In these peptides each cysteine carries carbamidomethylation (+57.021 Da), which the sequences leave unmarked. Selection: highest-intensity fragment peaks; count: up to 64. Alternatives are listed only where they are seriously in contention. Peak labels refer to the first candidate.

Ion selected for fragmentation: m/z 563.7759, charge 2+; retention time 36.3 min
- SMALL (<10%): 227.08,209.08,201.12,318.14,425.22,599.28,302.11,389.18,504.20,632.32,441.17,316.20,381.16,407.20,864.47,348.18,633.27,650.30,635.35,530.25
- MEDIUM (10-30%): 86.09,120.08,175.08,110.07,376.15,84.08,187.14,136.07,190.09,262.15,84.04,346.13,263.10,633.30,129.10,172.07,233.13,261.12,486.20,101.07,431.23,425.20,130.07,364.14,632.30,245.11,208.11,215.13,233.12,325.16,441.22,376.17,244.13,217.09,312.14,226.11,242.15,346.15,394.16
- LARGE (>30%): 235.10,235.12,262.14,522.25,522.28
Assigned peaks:
mz,ion
262.14,y2
425.20,y3
522.25,y4
650.30,y5
263.10,b2
364.14,b3
129.10,y1-18
244.13,y2-18
245.11,y2-17
632.30,y5-18
346.13,b3-18
235.10,a2
376.15,internal PYD
84.04,immonium Q-17
84.08,immonium K-17
86.09,immonium L/I
101.07,immonium Q
120.08,immonium F
Assignment: DFTLQPYDK
Confidence: 99%
Other possibilities: none
Molecular formula: C52H75N11O17
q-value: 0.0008
Observed mass: 1125.537 Da
Residues whose order the peaks leave open: D1-F2, D8-K9

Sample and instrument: Sample conditions: organism: Helicobacter pylori. Digested with trypsin.